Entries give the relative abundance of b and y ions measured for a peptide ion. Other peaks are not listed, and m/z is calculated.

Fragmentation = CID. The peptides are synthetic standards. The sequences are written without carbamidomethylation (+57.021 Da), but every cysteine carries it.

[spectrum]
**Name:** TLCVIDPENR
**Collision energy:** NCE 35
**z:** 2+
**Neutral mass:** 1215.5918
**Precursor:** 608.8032
|| M/Z || Int. || annotation ||
|| 215.139 || 6 || b2 ||
|| 289.162 || 3 || y2 ||
|| 315.646 || 2 || y5 2+ ||
|| 375.170 || 14 || b3 ||
|| 418.204 || 1 || y3 ||
|| 474.238 || 24 || b4 ||
|| 501.737 || 100 || y8 2+ ||
|| 515.257 || 56 || y4 ||
|| 558.279 || 2 || y9 2+ ||
|| 587.322 || 27 || b5 ||
|| 630.284 || 67 || y5 ||
|| 702.349 || 24 || b6 ||
|| 743.368 || 74 || y6 ||
|| 842.437 || 35 || y7 ||
|| 928.444 || 1 || b8 ||
|| 1002.467 || 27 || y8 ||
|| 1042.487 || 1 || b9 ||

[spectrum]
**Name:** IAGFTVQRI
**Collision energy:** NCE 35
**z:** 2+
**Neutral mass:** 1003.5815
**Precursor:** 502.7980
|| M/Z || Int. || annotation ||
|| 185.128 || 22 || b2 ||
|| 242.150 || 17 || b3 ||
|| 258.169 || 4 || y4 2+ ||
|| 288.203 || 17 || y2 ||
|| 308.692 || 2 || y5 2+ ||
|| 382.227 || 2 || y6 2+ ||
|| 389.218 || 38 || b4 ||
|| 410.737 || 10 || y7 2+ ||
|| 416.262 || 35 || y3 ||
|| 437.251 || 68 || b8 2+ ||
|| 446.256 || 27 || y8 2+ ||
|| 490.266 || 11 || b5 ||
|| 515.330 || 34 || y4 ||
|| 589.334 || 9 || b6 ||
|| 616.378 || 90 || y5 ||
|| 717.393 || 9 || b7 ||
|| 763.446 || 13 || y6 ||
|| 820.468 || 100 || y7 ||
|| 873.494 || 12 || b8 ||
|| 891.505 || 21 || y8 ||

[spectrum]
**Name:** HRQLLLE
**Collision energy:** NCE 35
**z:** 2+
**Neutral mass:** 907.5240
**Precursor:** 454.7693
|| M/Z || Int. || annotation ||
|| 148.060 || 6 || y1 ||
|| 261.145 || 18 || y2 ||
|| 268.159 || 7 || b4 2+ ||
|| 294.167 || 4 || b2 ||
|| 324.701 || 47 || b5 2+ ||
|| 374.229 || 2 || y3 ||
|| 381.243 || 100 || b6 2+ ||
|| 422.226 || 2 || b3 ||
|| 535.310 || 12 || b4 ||
|| 615.371 || 2 || y5 ||
|| 648.394 || 42 || b5 ||
|| 761.478 || 13 || b6 ||
|| 771.472 || 3 || y6 ||

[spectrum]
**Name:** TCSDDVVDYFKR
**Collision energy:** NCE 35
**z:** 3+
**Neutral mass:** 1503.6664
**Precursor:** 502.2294
|| M/Z || Int. || annotation ||
|| 262.086 || 8 || b2 ||
|| 307.176 || 2 || y4 2+ ||
|| 364.690 || 2 || y5 2+ ||
|| 414.224 || 3 || y6 2+ ||
|| 450.282 || 2 || y3 ||
|| 464.145 || 4 || b4 ||
|| 521.272 || 3 || y8 2+ ||
|| 579.172 || 5 || b5 ||
|| 613.346 || 6 || y4 ||
|| 622.301 || 100 || y10 2+ ||
|| 678.240 || 2 || b6 ||
|| 702.317 || 12 || y11 2+ ||
|| 728.373 || 5 || y5 ||
|| 827.441 || 2 || y6 ||

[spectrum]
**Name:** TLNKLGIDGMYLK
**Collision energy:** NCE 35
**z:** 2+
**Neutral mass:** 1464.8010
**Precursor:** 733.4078
|| M/Z || Int. || annotation ||
|| 215.139 || 1 || b2 ||
|| 260.197 || 3 || y2 ||
|| 329.182 || 4 || b3 ||
|| 420.220 || 3 || y7 2+ ||
|| 423.260 || 7 || y3 ||
|| 457.277 || 12 || b4 ||
|| 505.273 || 4 || y9 2+ ||
|| 554.301 || 4 || y4 ||
|| 569.320 || 12 || y10 2+ ||
|| 570.361 || 34 || b5 ||
|| 603.813 || 7 || b11 2+ ||
|| 611.322 || 46 || y5 ||
|| 626.342 || 52 || y11 2+ ||
|| 627.382 || 7 || b6 ||
|| 660.355 || 3 || b12 2+ ||
|| 682.884 || 4 || y12 2+ ||
|| 726.349 || 18 || y6 ||
|| 740.466 || 4 || b7 ||
|| 839.433 || 12 || y7 ||
|| 855.493 || 25 || b8 ||
|| 896.455 || 100 || y8 ||
|| 912.515 || 3 || b9 ||
|| 1009.539 || 75 || y9 ||
|| 1043.555 || 7 || b10 ||
|| 1137.634 || 12 || y10 ||
|| 1206.619 || 10 || b11 ||
|| 1251.677 || 12 || y11 ||
|| 1319.703 || 9 || b12 ||

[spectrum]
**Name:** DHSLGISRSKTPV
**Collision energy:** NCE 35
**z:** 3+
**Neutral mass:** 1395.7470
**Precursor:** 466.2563
|| M/Z || Int. || annotation ||
|| 215.139 || 28 || y2 ||
|| 253.093 || 40 || b2 ||
|| 316.187 || 7 || y3 ||
|| 340.125 || 3 || b3 ||
|| 433.728 || 13 || b8 2+ ||
|| 444.282 || 3 || y4 ||
|| 453.209 || 2 || b4 ||
|| 472.780 || 2 || y9 2+ ||
|| 529.322 || 20 || y10 2+ ||
|| 541.291 || 25 || b10 2+ ||
|| 572.838 || 100 || y11 2+ ||
|| 591.815 || 17 || b11 2+ ||
|| 623.315 || 2 || b6 ||
|| 640.341 || 7 || b12 2+ ||

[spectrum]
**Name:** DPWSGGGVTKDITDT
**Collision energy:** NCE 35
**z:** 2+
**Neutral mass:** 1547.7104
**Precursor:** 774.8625
|| M/Z || Int. || annotation ||
|| 235.092 || 1 || y2 ||
|| 336.140 || 5 || y3 ||
|| 399.166 || 5 || b3 ||
|| 486.198 || 6 || b4 ||
|| 543.220 || 3 || b5 ||
|| 550.754 || 8 || b11 2+ ||
|| 564.251 || 2 || y5 ||
|| 600.241 || 6 || b6 ||
|| 607.296 || 17 || b12 2+ ||
|| 657.820 || 30 || b13 2+ ||
|| 668.823 || 10 || y13 2+ ||
|| 692.346 || 7 || y6 ||
|| 715.333 || 100 || b14 2+ ||
|| 717.349 || 6 || y14 2+ ||
|| 756.331 || 19 || b8 ||
|| 793.394 || 13 || y7 ||
|| 857.379 || 8 || b9 ||
|| 892.462 || 3 || y8 ||
|| 949.484 || 3 || y9 ||
|| 985.474 || 9 || b10 ||
|| 1006.505 || 5 || y10 ||
|| 1063.527 || 10 || y11 ||
|| 1100.501 || 11 || b11 ||
|| 1150.559 || 11 || y12 ||
|| 1213.585 || 40 || b12 ||
|| 1314.632 || 18 || b13 ||